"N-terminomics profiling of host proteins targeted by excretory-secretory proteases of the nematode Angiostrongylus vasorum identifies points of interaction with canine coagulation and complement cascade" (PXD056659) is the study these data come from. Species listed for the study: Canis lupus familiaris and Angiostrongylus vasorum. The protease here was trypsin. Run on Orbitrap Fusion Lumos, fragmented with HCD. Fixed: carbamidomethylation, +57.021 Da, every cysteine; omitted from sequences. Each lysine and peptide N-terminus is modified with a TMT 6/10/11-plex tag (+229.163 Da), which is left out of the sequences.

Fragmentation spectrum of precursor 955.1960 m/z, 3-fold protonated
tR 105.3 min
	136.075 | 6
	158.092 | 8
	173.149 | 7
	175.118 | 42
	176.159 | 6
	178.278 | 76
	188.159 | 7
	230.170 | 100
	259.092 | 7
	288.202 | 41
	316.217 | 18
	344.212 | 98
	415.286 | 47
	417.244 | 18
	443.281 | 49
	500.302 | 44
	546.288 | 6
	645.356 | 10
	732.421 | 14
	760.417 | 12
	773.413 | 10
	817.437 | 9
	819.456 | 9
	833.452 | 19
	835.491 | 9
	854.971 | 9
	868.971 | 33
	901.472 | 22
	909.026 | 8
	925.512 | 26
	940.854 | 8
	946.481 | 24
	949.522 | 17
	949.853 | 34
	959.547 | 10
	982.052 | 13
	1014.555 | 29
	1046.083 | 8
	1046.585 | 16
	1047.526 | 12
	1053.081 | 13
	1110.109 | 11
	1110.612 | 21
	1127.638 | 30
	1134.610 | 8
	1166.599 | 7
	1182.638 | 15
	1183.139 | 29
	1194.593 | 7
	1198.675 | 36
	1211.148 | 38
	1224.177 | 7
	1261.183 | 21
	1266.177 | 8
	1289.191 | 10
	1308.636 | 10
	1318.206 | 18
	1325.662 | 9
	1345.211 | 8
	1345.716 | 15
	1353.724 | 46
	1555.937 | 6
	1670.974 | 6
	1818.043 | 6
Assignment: NVGPYGETFNKALLQQVEELR 0.99
Modifications: only the fixed ones; Formula: C123[13C]8H209N31[15N]2O38; Precursor mass error: +0.6 ppm; Matched intensity: 78%; Backbone bonds with an ion: 19 of 20; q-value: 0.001; Protein: Apolipoprotein A-IV (APOA4, E2RE76); Location: 300-320; Measured neutral mass: 2862.566 Da
Peak assignments: 136.075 [immonium Y]; 158.092 [y1-17]; 175.118 [y1]; 230.170 [whole tag]; 259.092 [EE internal]; 288.202 [y2]; 316.217 [a1]; 344.212 [b1]; 415.286 [a2]; 417.244 [y3]; 443.281 [b2]; 500.302 [b3]; 546.288 [y4]; 645.356 [y5]; 732.421 [a5]; 760.417 [b5]; 773.413 [y6]; 817.437 [b6]; 833.452 [b11^2+]; 835.491 [y12^2+]; 868.971 [b12^2+]; 901.472 [y7]; 909.026 [y13^2+]; 925.512 [b13^2+]; 946.481 [b7]; 949.522 [parent-17^3+]; 949.853 [parent-17^3+ 13C]; 959.547 [y14^2+]; 982.052 [b14^2+]; 1014.555 [y8]; 1046.083 [b15^2+]; 1046.585 [b15^2+ 13C]; 1047.526 [b8]; 1110.109 [b16^2+]; 1110.612 [y9-17]; 1127.638 [y9]; 1166.599 [a9]; 1182.638 [y18^2+]; 1183.139 [y18^2+ 13C]; 1194.593 [b9]; 1198.675 [y10]; 1211.148 [y19^2+]; 1224.177 [b18^2+]; 1308.636 [b10]; 1555.937 [y11]